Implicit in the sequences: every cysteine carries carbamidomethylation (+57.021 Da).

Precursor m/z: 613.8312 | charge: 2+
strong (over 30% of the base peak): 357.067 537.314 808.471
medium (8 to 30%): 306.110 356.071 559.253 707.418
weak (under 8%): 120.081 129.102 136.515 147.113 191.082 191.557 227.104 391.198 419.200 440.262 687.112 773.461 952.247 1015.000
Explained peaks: 440.262: y4, 537.314: y5 +P, 707.418: y7 +GI, 808.471: y8 +T, 191.082: b1 +(carb)-F, 306.110: b2 +D, 419.200: b3 +L, 559.253: b5-H2O, 391.198: a3, 120.081: imm F
Interpretation: (carb)-FDLTGIPPAPR (0.90)
PTMs: carbamylation on the N-terminus
Chemical formula: C56H87N15O16
Calculated monoisotopic mass: 1225.6455 Da
Explained intensity: 63%
Cleavages seen: 6 of 10
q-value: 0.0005

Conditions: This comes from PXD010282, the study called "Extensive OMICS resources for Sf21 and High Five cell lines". Organisms in this study: Spodoptera frugiperda and Trichoplusia ni. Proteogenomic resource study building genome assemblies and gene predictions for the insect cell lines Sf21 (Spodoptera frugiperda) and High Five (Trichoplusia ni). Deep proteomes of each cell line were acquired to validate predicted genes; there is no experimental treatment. Conditions of this sample: strain: High Five; material: cells; extract: tryptic peptides, high pH reversed-phase prefractionated; method: MaxQuant Andromeda peak list, HCD FTMS. Cleaved with trypsin. The peak lists were processed by MaxQuant, which moves fragments of known charge to their 1+ m/z.